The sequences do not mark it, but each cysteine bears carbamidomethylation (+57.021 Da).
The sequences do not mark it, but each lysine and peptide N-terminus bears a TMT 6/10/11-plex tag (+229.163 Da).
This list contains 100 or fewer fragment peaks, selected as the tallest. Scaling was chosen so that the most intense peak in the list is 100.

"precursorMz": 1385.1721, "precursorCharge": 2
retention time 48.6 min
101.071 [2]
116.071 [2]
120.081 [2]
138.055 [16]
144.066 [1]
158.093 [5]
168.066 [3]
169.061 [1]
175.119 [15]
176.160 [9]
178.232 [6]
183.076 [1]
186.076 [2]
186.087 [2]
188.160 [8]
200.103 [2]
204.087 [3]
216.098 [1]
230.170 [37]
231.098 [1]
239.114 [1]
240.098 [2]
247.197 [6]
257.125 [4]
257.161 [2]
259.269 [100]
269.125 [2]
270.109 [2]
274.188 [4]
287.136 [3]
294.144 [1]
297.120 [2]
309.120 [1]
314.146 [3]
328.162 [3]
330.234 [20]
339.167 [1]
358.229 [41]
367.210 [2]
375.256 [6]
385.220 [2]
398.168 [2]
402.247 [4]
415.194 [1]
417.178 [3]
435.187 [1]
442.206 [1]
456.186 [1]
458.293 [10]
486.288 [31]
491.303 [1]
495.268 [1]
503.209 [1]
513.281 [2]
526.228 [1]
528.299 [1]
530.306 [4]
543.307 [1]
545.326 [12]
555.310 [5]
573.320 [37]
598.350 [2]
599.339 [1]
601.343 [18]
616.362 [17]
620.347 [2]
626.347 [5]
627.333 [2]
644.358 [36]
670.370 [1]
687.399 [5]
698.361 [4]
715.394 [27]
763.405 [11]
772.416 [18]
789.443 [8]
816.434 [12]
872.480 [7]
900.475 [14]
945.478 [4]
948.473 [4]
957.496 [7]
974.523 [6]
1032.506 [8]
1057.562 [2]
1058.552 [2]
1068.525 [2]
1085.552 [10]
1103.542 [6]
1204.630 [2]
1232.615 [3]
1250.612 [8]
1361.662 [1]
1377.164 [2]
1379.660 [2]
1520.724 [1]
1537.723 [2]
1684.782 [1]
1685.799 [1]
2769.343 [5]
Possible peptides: {"QQSAAGQGQFGTEFASETNAQQVR": "99%"}
Mods: only the fixed ones
Elemental formula: C113[13C]4H182N35[15N]O42
Calculated monoisotopic mass: 2768.3317 Da
Error: -0.7 ppm
Intensity explained: 68%
Protein: Small, acid-soluble spore protein gamma-type (sspE, P07784)
Location: 20-43
Taxon: Bacillus subtilis
Observed mass: 2768.330 Da
Stretches of unproven order: G11-T12, T18-N19
Ions assigned: {"101.07": "Imm-Q", "120.08": "Imm-F", "158.09": "y1-NH3+", "175.12": "y1+", "186.09": "int(GQ)", "200.10": "int(AQ)", "216.10": "int(QS)", "230.17": "tag ion", "231.10": "int(TE)", "257.13": "int(QQ)", "257.16": "y2-NH3+", "269.13": "int(QSA-H2O)", "274.19": "y2+", "287.14": "int(QSA)", "314.15": "int(QGQ)", "328.16": "int(AQQ)", "330.23": "a1+", "358.23": "b1+", "385.22": "y3-NH3+", "402.25": "y3+", "415.19": "int(TNAQ)", "435.19": "int(FGTE)", "442.21": "int(NAQQ)", "458.29": "a2+", "486.29": "b2+", "513.28": "y4-NH3+", "530.31": "y4+", "545.33": "a3+", "555.31": "b3-H2O+", "573.32": "b3+", "601.34": "y5+", "616.36": "a4+", "626.35": "b4-H2O+", "627.33": "b4-NH3+", "644.36": "b4+", "687.40": "a5+", "698.36": "b5-NH3+", "715.39": "b5+", "772.42": "b6+", "816.43": "y7+", "872.48": "a7+", "900.48": "b7+", "945.48": "y8+", "957.50": "b8+", "1032.51": "y9+", "1057.56": "a9+", "1068.53": "b9-NH3+", "1085.55": "b9+", "1103.54": "y10+", "1204.63": "a10+", "1232.62": "b10+", "1250.61": "y11+", "1379.66": "y12+", "1537.72": "y14+", "1684.78": "y15+", "1685.80": "y15+ 13C", "2769.34": "precursor+"}

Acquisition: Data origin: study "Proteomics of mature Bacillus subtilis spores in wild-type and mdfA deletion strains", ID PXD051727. Taxonomy: Bacillus subtilis PY79. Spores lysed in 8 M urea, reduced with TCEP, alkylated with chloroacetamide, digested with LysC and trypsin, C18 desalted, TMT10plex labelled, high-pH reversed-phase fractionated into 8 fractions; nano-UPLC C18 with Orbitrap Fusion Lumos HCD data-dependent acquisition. Conditions of this sample: strain: PY79; material: mature spores; extract: high pH reversed-phase peptide fraction; fraction: 2. The digestion used trypsin.